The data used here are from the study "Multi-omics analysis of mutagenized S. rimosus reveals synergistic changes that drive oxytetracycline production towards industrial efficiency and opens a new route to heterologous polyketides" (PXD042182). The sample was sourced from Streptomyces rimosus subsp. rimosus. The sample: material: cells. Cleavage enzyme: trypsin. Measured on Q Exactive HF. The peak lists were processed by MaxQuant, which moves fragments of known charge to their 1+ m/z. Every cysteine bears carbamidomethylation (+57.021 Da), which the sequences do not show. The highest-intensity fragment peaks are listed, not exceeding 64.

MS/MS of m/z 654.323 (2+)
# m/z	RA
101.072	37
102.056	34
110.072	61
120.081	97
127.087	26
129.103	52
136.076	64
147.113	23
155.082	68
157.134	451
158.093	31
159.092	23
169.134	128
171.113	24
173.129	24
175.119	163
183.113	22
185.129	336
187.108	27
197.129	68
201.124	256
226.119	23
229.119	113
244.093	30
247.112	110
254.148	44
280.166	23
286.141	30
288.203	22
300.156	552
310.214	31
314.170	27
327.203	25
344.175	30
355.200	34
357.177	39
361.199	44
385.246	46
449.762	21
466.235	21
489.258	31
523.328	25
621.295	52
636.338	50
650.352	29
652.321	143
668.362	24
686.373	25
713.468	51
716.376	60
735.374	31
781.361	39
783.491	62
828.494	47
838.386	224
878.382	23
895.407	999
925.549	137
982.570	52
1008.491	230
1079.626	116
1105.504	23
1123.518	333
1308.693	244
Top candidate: ALDIGGEYQWR
Assignment confidence: 0.99
Close rivals: none in contention
Mods: none | Chemical formula: C59H86N16O18 | Bonds covered: 9 of 10 | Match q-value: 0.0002 | Protein match: Glutamate synthase (NADPH) large chain (gltB1, A0ABY3ZAX9) | Taxon: Streptomyces rimosus | Neutral mass: 1306.631 Da
Identified fragments:
y7	895.407
b3	300.156
a2	157.134
b2	185.129
y9	1123.518
int. LD-CO	201.124
y8	1008.491
y6	838.386
y1	175.119
y4	652.321
int. LD	229.119
immonium Y	136.076
y2	361.199
int. IGGE	357.177
y5	781.361
immonium Q	101.072
immonium E	102.056
y1-NH3	158.093
y3	489.258
y2-NH3	344.175
int. GGE	244.093
int. DIG	286.141
int. IG	171.113
y7-NH3	878.382
immonium W	159.092
y9-H2O	1105.504